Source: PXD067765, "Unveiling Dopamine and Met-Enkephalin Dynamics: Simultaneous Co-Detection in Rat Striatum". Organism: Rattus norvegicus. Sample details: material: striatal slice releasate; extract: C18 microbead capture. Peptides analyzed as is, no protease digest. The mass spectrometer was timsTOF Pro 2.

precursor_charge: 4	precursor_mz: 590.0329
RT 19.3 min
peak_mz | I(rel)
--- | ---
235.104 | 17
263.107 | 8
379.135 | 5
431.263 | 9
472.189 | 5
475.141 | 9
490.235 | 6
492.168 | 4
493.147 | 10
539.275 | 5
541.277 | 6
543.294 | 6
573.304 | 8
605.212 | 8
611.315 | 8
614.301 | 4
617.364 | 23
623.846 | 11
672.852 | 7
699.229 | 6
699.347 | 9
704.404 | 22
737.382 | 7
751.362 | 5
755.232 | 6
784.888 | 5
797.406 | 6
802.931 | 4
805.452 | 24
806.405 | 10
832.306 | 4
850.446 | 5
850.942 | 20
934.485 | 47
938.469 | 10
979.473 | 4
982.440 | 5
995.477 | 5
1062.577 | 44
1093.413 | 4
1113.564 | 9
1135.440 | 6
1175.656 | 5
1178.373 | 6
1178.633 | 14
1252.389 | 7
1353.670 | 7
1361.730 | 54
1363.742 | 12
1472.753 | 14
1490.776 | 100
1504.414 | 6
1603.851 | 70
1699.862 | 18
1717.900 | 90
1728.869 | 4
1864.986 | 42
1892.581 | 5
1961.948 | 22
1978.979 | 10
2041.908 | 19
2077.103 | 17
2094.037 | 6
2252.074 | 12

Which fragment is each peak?
235.104 -> a2 | 263.107 -> b2 | 431.263 -> y3 | 475.141 -> b4-H2O | 492.168 -> int(DDFN) | 493.147 -> b4 | 573.304 -> y15^3+ | 617.364 -> y5 | 623.846 -> y11^2+ | 672.852 -> y12-NH3^2+ | 704.404 -> y6 | 737.382 -> y13-NH3^2+ | 805.452 -> y7 | 850.446 -> y15-H2O^2+ | 850.942 -> y15-NH3^2+ | 934.485 -> y8 | 1062.577 -> y9 | 1093.413 -> b9-H2O | 1175.656 -> y10 | 1361.730 -> y12 | 1472.753 -> y13-H2O | 1490.776 -> y13 | 1603.851 -> y14 | 1699.862 -> y15-H2O | 1717.900 -> y15 | 1864.986 -> y16 | 1961.948 -> y17-H2O

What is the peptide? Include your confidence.
- DFDDFNLEDALKETSSVKQR (99%)

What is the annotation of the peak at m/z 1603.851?
At m/z 1603.851: y14, corresponding to the last 14 residues (LEDALKETSSVKQR), charge 1+.